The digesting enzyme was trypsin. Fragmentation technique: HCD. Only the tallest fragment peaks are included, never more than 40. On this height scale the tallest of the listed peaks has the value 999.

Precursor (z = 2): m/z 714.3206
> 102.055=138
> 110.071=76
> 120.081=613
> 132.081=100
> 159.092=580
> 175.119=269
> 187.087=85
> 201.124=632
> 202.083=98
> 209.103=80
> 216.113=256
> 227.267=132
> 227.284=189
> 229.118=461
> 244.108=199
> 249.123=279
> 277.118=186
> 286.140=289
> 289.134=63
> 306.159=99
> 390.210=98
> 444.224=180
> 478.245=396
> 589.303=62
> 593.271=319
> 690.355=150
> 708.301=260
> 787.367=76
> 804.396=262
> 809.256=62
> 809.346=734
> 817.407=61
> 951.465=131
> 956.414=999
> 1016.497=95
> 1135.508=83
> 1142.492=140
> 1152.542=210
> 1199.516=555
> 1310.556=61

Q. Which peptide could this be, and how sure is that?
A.
1. VEGWFTDDTAMR, 99%

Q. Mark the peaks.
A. y1 at 175.119 | y2 at 306.159 | y4 at 478.245 | y5 at 593.271 | y6 at 708.301 | y7 at 809.346 | y8 at 956.414 | y9 at 1142.492 | y10 at 1199.516 | b2 at 229.118 | b3 at 286.140 | y2-NH3 at 289.134 | y11-H2O at 1310.556 | a2 at 201.124 | internal GW-CO at 216.113 | internal GW at 244.108 | internal FT at 249.123 | immonium E at 102.055 | immonium F at 120.081 | immonium W at 159.092

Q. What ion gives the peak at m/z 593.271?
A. m/z 593.271 is due to y5, that is, the last 5 residues (DTAMR), charge 1+.

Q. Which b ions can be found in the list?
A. b2 and b3.

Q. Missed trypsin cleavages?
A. No missed cleavages.

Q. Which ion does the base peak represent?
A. For m/z 956.414, the assignment is y8: the last 8 residues (FTDDTAMR), charge 1+.